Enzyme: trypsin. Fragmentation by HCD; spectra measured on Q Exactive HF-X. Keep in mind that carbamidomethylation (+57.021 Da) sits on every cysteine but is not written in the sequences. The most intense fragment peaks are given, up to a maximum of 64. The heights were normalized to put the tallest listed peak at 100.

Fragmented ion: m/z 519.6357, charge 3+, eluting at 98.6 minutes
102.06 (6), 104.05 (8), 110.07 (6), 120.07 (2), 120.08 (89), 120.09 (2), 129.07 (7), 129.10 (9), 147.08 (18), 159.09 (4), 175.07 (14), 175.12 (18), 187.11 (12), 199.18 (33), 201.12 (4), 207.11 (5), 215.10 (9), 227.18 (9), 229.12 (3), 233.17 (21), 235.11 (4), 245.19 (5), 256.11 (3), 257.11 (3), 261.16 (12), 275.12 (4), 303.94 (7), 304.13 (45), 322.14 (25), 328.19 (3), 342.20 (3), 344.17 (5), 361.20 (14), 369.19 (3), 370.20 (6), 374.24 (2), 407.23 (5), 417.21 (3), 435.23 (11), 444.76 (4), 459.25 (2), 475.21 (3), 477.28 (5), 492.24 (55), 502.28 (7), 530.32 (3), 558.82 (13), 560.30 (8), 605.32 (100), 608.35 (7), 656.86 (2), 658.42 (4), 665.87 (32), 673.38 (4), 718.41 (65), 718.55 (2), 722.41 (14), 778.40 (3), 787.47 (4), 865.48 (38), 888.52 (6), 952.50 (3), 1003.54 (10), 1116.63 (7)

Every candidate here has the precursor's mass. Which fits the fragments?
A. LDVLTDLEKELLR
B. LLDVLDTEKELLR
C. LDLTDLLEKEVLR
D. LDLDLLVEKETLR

Option B: LLDVLDTEKELLR. b and y ions matched in the spectrum: 9 for A, 15 for B, 5 for C and 5 for D.

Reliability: 99%
Fragment ions: Imm-E at 102.06, y(1) at 175.12, a(2) at 199.18, b(2) at 227.18, internal-LDV at 328.19, b(3) at 342.20, y(7)(2+) at 444.76, y(8)(2+) at 502.28, y(4) at 530.32, y(9)(2+) at 558.82, y(10)(2+) at 608.35, y(11)-H2O(2+) at 656.86, y(5) at 658.42, y(11)(2+) at 665.87, y(12)(2+) at 722.41, y(6) at 787.47, y(7) at 888.52, y(8) at 1003.54, y(9) at 1116.63
Probably co-isolated: SSFLIMWR (2+, m/z 520.27): b(2) at 175.07, b(3) at 322.14, y(2) at 361.20, b(4) at 435.23, y(3) at 492.24, y(4) at 605.32, y(5) at 718.41, y(6) at 865.48